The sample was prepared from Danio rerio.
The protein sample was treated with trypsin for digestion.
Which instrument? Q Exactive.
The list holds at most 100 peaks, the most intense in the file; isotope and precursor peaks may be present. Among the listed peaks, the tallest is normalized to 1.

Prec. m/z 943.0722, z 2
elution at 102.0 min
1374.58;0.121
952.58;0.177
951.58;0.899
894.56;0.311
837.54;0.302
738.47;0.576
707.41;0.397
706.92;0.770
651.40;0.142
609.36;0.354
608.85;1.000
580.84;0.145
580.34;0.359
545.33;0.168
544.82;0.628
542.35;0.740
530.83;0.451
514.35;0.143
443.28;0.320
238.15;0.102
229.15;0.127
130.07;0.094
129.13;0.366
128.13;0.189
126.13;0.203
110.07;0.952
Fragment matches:
229.15 → y2 +PL
443.28 → b2 +[TMT6plex]-VN
542.35 → b3 +V
738.47 → b5 +PV
837.54 → b6 +V
894.56 → b7 +G
951.58 → b8 +G
544.82 → b9²⁺ +H
580.34 → b10²⁺ +A
608.85 → b11²⁺ +G
706.92 → b13-H2O²⁺
514.35 → a3
110.07 → H immonium
126.13 → reporter ion
128.13 → reporter ion
129.13 → reporter ion
545.33 → b9²⁺ M+1
580.84 → b10²⁺ M+1
609.36 → b11²⁺ M+1
707.41 → b13-H2O²⁺ M+1
952.58 → b8 M+1
Match: [TMT6plex]-VNVPVVGGHAGITIIPL, firm
Chemical formula: C85[13C]4H150N21[15N]O22
Theoretical neutral mass: 1884.1400 Da
Error: -5.4 ppm
Bond coverage: 10 of 16
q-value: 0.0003
Source protein: Malate dehydrogenase (mdh2, Q7T334)
Position in protein: 191-207
Protein's organism: Danio rerio
Precursor neutral mass: 1884.130 Da
Termini: one end was not made by the enzyme
Residues the ladder does not order: V1-N2, P4-V5, I12-I15, P16-L17